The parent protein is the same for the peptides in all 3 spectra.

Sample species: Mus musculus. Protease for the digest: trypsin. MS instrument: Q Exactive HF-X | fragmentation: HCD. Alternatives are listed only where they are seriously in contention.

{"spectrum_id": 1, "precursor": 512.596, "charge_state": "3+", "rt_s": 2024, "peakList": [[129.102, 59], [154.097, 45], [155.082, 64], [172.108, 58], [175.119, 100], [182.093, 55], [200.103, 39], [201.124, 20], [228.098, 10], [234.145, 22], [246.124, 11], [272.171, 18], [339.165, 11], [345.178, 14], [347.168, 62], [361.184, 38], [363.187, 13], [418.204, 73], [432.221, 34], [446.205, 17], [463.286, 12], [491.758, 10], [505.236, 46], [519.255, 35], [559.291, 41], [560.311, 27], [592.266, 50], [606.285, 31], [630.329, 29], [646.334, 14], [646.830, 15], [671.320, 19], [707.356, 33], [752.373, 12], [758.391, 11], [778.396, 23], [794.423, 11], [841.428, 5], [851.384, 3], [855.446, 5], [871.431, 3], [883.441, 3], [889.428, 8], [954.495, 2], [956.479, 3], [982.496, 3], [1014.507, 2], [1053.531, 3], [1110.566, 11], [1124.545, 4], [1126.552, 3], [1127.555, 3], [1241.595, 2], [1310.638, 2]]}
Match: KAMDLAQAGSTVESK
Reliability: firm, 99%
Labelled peaks: y1-H2O at 129.102 | y2 at 234.145 | y3-H2O at 345.178 | y3 at 363.187 | b4 at 446.205 | b5 at 559.291 | b6 at 630.329 | y7 at 707.356 | b7 at 758.391 | y8 at 778.396 | y9-NH3 at 889.428

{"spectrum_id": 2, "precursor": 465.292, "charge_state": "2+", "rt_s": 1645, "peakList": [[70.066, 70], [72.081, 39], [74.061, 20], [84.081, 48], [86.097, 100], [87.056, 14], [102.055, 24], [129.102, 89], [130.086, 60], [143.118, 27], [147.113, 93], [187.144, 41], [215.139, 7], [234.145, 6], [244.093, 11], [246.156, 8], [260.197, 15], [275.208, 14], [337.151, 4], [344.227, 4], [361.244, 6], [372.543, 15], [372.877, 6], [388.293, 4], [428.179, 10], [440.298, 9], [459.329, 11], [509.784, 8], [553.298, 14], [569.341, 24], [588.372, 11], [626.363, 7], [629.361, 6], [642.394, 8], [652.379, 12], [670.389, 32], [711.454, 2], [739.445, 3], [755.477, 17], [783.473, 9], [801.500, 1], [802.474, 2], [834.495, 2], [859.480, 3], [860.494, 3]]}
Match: RAVLETIK
Reliability: good, 95%
Labelled peaks: imm V at 72.081 | imm T at 74.061 | imm K-NH3 at 84.081 | imm L/I at 86.097 | imm E at 102.055 | y1-H2O at 129.102 | y1-NH3 at 130.086 | y1 at 147.113 | int TI-CO at 187.144 | int TI at 215.139 | y2 at 260.197 | y3 at 361.244 | b4 at 440.298 | b5 at 569.341 | a6 at 642.394 | b6-H2O at 652.379 | b6 at 670.389 | a7 at 755.477 | b7 at 783.473

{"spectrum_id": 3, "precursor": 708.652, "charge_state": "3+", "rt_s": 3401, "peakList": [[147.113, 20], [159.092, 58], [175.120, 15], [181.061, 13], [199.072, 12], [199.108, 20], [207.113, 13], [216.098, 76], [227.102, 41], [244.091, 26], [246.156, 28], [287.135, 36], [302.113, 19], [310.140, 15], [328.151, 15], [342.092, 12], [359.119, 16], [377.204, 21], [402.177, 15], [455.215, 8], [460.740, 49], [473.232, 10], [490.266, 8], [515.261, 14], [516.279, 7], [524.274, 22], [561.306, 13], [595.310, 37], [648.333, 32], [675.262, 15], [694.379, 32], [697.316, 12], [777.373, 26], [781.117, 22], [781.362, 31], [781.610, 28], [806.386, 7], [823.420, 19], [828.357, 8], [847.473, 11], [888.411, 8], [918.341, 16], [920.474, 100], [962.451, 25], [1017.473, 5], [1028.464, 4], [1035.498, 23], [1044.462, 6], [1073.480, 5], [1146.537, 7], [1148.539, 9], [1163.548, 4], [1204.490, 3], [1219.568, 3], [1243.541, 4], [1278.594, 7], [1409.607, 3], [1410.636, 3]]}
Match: SQAPETTMDQDPEVAFTEK
Reliability: firm, 99%
Labelled peaks: y1 at 147.113 | b2-NH3 at 199.072 | int PE-CO at 199.108 | b2 at 216.098 | int PE at 227.102 | int DQ at 244.091 | b3 at 287.135 | int PET-H2O at 310.140 | int PET at 328.151 | int DQD at 359.119 | y3 at 377.204 | y8++ at 460.740 | y4 at 524.274 | y5 at 595.310 | int PETTMD at 675.262 | y6 at 694.379 | b7-H2O at 697.316 | y7-NH3 at 806.386 | y7 at 823.420 | b8-H2O at 828.357 | y8 at 920.474 | y9 at 1035.498 | y10-NH3 at 1146.537 | y10 at 1163.548 | b11 at 1204.490 | y11 at 1278.594 | y12 at 1409.607

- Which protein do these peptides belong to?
  RRP12-like protein (Rrp12, Q6P5B0).

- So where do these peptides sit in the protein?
  SQAPETTMDQDPEVAFTEK (72-90), KAMDLAQAGSTVESK (600-614), RAVLETIK (712-719).

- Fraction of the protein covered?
  A total of 42 of 1295 residues (3%).